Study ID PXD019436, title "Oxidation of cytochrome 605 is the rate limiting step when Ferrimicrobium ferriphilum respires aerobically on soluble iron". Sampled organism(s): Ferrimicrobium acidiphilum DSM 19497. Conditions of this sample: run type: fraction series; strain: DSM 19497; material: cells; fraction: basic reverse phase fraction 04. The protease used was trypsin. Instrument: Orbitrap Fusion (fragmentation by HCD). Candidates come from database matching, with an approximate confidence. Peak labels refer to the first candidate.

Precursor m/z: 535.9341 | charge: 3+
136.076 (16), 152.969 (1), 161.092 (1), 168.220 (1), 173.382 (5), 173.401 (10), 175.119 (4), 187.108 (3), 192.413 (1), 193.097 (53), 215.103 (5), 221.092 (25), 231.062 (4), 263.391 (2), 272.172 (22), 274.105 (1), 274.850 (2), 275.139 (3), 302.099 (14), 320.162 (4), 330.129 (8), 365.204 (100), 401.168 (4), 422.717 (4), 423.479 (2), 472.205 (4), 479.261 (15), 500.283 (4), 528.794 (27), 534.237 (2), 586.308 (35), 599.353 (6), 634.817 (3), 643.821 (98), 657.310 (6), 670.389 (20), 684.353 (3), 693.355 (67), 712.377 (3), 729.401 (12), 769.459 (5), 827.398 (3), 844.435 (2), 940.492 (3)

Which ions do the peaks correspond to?
365.204 [y6++] | 643.821 [y11++] | 693.355 [y12++] | 193.097 [a2+] | 586.308 [y10++] | 528.794 [y9++] | 221.092 [b2+] | 136.076 [imm. Y] | 479.261 [y8++] | 729.401 [y6+] | 330.129 [internal-VDD] | 215.103 [internal-VD] | 231.062 [internal-DD] | 320.162 [b3+] | 422.717 [y7++] | 175.119 [y1+] | 827.398 [y7-NH3+] | 187.108 [internal-VD-CO] | 712.377 [y6-NH3+] | 684.353 [y12-H2O++] | 634.817 [y11-H2O++] | 940.492 [y8-NH3+] | 844.435 [y7+]

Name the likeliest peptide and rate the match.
{"GYVDDVIDPAETRR": "near certain"}

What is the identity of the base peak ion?
You are looking at y6++ at m/z 365.204, which corresponds to the last 6 residues (PAETRR), charge 2+.

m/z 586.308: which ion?
That peak, m/z 586.308, is y10++: the last 10 residues (DVIDPAETRR), charge 2+.

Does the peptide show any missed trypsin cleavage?
1 in total, after R13.